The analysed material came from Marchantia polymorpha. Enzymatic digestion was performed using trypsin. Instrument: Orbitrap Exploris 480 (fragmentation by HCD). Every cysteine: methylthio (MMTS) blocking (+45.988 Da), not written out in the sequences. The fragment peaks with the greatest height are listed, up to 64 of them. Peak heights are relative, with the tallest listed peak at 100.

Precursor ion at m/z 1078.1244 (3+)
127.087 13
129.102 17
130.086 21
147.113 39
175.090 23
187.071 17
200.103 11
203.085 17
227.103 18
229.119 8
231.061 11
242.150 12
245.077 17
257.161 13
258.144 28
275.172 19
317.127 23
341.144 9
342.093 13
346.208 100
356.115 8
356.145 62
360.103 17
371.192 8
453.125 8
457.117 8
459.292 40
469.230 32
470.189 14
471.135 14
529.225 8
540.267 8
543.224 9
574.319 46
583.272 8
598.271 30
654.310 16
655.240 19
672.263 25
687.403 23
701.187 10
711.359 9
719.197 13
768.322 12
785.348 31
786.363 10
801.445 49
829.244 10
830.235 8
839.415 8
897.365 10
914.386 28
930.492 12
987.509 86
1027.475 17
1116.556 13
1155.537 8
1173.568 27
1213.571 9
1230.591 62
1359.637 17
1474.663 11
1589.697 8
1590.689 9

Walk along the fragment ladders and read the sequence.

Neutral mass 3231.351 Da (precursor m/z 1078.1244, 3+).

y ions: C-terminus first, starting mass water plus a proton (19.018):
y1 147.113: +128.095 = K
y2 275.172: +128.059 = Q
y3 346.208: +71.036 = A
y4 459.292: +113.084 = L/I
y5 574.319: +115.027 = D
y6 687.403: +113.084 = L/I
y7 801.445: +114.042 = N
y8 930.492: +129.047 = E
y9 987.509: +57.017 = G
y10 1116.556: +129.047 = E
y11 1173.568: +57.012 = G
y12 1230.591: +57.023 = G
y13 1359.637: +129.046 = E
y14 1474.663: +115.026 = D
y15 1589.697: +115.034 = D
From the last y ion to the whole peptide (MH+): 1642.66 = a stretch that the mass alone does not identify

b series, reading in from the N-terminus, initial value a proton (1.007):
b2 203.085: +202.078 = possibly A + M, or D + S, or T + T
b3 317.127: +114.042 = N
b5 543.224: +226.097 = possibly E + P
b6 672.263: +129.039 = E
b7 785.348: +113.085 = L/I
b8 914.386: +129.038 = E
b9 1027.475: +113.089 = L/I
b10 1155.537: +128.062 = Q

From b 1155.537, y 1589.697 and the neutral mass: 488.13 = a stretch that the mass alone does not identify

Result: <gap 202.078>N<gap 226.097>ELELQ<gap 488.13>DDEGGEGENLDLAQK, incomplete where a mass is shown. I and L are not distinguished.

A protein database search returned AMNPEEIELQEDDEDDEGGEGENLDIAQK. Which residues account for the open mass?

202.078 Da is AM, whose residues add up to 202.078.
226.097 Da is PE, whose residues add up to 226.095.
488.13 Da is EDDE, whose residues add up to 488.139.
Whole peptide: calculated 3231.352 Da, measured 3231.351.

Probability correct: 0.99
Fragment annotation: 129.102 y1-H2O | 130.086 y1-NH3 | 147.113 y1 | 175.090 a2 | 187.071 internal EG | 200.103 internal AQ | 203.085 b2 | 227.103 internal PE | 229.119 internal LD | 231.061 internal DD | 242.150 internal LQ | 245.077 internal ED | 257.161 y2-H2O | 258.144 y2-NH3 | 275.172 y2 | 317.127 b3 | 341.144 internal NPE | 342.093 internal EDD-H2O | 346.208 y3 | 356.145 internal PEE | 360.103 internal EDD | 371.192 internal ELQ | 459.292 y4 | 469.230 internal PEEI | 470.189 internal NPEE | 543.224 b5 | 574.319 y5 | 598.271 internal PEEIE | 655.240 b6-NH3 | 672.263 b6 | 687.403 y6 | 711.359 internal PEEIEL | 768.322 b7-NH3 | 785.348 b7 | 801.445 y7 | 897.365 b8-NH3 | 914.386 b8 | 930.492 y8 | 987.509 y9 | 1027.475 b9 | 1116.556 y10 | 1155.537 b10 | 1173.568 y11 | 1213.571 y12-NH3 | 1230.591 y12 | 1359.637 y13 | 1474.663 y14 | 1589.697 y15 | 1590.689 y15 isotope